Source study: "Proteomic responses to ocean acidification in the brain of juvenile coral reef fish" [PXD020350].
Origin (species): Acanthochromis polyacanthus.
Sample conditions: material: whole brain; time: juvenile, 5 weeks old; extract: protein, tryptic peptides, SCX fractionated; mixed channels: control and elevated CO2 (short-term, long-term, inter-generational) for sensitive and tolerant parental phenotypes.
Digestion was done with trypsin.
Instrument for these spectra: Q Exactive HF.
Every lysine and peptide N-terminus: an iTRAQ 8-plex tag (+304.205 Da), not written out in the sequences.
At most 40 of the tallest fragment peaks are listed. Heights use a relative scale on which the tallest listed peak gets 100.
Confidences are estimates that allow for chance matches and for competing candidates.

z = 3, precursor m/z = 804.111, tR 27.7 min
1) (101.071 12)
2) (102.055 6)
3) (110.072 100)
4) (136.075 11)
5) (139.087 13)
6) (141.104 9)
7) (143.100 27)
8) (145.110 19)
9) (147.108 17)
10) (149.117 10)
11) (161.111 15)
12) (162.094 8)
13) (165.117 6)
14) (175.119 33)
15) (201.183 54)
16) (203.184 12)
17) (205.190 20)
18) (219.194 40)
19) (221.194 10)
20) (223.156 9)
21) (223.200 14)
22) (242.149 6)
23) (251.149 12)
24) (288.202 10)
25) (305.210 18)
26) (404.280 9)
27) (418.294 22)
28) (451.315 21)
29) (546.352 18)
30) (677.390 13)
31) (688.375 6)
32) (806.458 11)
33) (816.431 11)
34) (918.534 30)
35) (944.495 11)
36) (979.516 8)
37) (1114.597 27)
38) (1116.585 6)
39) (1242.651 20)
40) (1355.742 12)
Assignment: LQMQLHLQGLQQNTNALR (confidence 0.99)
Molecular formula: C96[13C]7H176N33[15N]O30S | Share of listed intensity explained: 52% | Cleavages seen: 12 of 17 | Observed mass: 2409.311 Da
Fragment ions: immonium H 110.07; y(1) 175.12; b(5) 918.53; y(10) 1114.60; b(1) 418.29; y(11) 1242.65; intact tag 305.21; b(2) 546.35; b(3) 677.39; y(12) 1355.74; immonium Q 101.07; internal LH 251.15; y(8) 944.50; y(7) 816.43; y(2) 288.20; internal LH-CO 223.16; internal QL 242.15; y(6) 688.38